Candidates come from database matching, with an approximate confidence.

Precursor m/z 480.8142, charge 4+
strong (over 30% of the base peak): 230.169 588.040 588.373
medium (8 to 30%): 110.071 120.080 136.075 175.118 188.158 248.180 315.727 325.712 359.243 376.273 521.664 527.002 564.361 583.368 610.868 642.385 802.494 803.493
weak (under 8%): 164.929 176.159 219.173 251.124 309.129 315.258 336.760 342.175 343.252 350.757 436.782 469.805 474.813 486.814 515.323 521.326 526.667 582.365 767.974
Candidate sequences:
1. (tmt)-LK(tmt)GSQGTGK(tmt)K(tmt), probability 90%
Chemical formula: C74[13C]16H158N18[15N]4O22 | Theoretical neutral mass: 1919.2339 Da | Error: -3.2 ppm | Matched intensity: 28% | Bonds covered: 5 of 9 | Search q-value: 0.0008 | Protein: ATP-dependent 6-phosphofructokinase, platelet type (Pfkp, Q9WUA3) | Order not fixed by the main ion series: G3-Q5, T7-K9
Fragment assignments: 376.273 (y1), 474.813 (y5 2+), 610.868 (y8 2+), 526.667 (y9 3+), 343.252 (b1), 350.757 (b2 2+), 486.814 (b5 2+), 515.323 (b6 2+), 359.243 (y1-NH3), 315.258 (a1), 230.169 (cleaved tag), 527.002 (y9 3+ isotope)

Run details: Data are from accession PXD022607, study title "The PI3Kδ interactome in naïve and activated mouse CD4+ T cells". Sample: Mus musculus. Recorded for this sample: material: CD4+ T cell blasts; extract: streptavidin affinity purification; mixed: p110δ-AviTag vs control pull-down, unstimulated vs TCR-stimulated. The peptides come from proteins digested with trypsin. Measured on Q Exactive Plus (HCD).